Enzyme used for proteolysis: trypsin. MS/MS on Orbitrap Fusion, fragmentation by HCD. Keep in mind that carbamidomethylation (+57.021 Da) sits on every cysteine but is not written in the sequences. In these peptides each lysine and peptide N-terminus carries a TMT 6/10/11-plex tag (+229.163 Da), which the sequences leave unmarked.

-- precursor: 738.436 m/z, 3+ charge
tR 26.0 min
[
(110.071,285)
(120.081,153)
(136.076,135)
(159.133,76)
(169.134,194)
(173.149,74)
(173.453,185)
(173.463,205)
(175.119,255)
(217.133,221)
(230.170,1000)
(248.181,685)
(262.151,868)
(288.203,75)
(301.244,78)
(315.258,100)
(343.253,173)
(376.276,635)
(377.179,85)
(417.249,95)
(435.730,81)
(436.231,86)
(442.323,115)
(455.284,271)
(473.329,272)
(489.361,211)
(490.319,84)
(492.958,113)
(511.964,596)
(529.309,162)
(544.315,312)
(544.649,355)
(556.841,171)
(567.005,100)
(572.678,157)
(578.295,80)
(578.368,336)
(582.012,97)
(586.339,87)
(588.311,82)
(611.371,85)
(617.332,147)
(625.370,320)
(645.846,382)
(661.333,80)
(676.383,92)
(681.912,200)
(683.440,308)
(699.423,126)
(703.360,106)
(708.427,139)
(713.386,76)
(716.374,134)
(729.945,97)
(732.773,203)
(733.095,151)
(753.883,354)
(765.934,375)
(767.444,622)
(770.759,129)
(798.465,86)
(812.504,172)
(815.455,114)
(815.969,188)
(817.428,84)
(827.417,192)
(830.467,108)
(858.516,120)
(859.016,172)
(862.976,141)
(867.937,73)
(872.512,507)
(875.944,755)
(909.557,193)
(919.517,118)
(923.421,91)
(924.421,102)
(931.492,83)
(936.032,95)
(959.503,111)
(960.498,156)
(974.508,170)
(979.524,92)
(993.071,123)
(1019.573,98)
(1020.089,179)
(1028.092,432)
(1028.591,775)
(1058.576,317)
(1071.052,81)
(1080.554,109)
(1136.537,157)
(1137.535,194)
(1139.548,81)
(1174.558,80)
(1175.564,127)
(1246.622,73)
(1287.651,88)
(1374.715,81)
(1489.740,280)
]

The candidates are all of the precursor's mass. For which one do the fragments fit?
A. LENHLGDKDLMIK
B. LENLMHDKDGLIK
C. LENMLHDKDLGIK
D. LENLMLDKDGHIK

Pick D, LENLMLDKDGHIK. Matching b and y ions: 7 for A, 9 for B, 8 for C and 15 for D.

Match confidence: firm, 99%
Ions assigned: 376.28 is y1 | 489.36 is y2 | 683.44 is y4 | 798.47 is y5 | 578.37 is y6^2 | 936.03 is y12^2 | 343.25 is b1 | 586.34 is b3 | 699.42 is b4 | 830.47 is b5 | 1058.58 is b7 | 708.43 is b8^2 | 765.93 is b9^2 | 862.98 is b11^2 | 919.52 is b12^2 | 315.26 is a1 | 110.07 is H immonium | 230.17 is intact tag